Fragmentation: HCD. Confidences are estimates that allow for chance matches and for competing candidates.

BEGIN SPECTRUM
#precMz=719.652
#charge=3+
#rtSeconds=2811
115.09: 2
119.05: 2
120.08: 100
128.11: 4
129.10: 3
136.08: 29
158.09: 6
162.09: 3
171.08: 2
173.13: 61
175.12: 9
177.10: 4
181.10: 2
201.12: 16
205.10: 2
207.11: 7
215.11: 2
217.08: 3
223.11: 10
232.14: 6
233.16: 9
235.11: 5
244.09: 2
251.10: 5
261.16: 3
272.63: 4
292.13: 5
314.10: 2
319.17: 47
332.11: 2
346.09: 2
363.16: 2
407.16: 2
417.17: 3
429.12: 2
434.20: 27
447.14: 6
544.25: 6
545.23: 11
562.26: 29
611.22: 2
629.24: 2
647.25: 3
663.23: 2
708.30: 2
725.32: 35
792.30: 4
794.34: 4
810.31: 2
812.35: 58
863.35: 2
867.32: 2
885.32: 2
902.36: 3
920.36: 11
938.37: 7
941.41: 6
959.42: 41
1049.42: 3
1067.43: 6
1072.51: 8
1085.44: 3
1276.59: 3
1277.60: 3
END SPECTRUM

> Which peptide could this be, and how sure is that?
1) TVTDDDYAGFLFSYQDSGR [99%]

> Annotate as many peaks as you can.
120.08: Imm-F
136.08: Imm-Y
158.09: y1-NH3
173.13: a2
175.12: y1
177.10: int GF-CO
201.12: b2
205.10: int GF
207.11: int YA-CO
215.11: y2-NH3
217.08: int TD
223.11: int SY-CO
232.14: y2
233.16: int FL-CO
235.11: int YA
244.09: int QD
251.10: int SY
261.16: int FL
272.63: y5-H2O²⁺
292.13: int YQ
314.10: int TDD-H2O
319.17: y3
332.11: int TDD
346.09: int DDD
363.16: y6²⁺
407.16: int YQD
417.17: y4-NH3
434.20: y4
447.14: int TDDD
544.25: y5-H2O
545.23: y5-NH3
562.26: y5
629.24: b6-H2O
647.25: b6
708.30: y6-NH3
725.32: y6
792.30: b7-H2O
794.34: y7-H2O
810.31: b7
812.35: y7
863.35: b8-H2O
920.36: b9-H2O
938.37: b9
941.41: y8-H2O
959.42: y8
1067.43: b10-H2O
1072.51: y9
1085.44: b10
1276.59: y11
1277.60: y11+i

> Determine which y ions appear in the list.
y1, y2, y3, y4, y5, y6, y7, y8, y9 and y11.

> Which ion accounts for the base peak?
mz=120.08; ion=Imm-F; description=the immonium ion of phenylalanine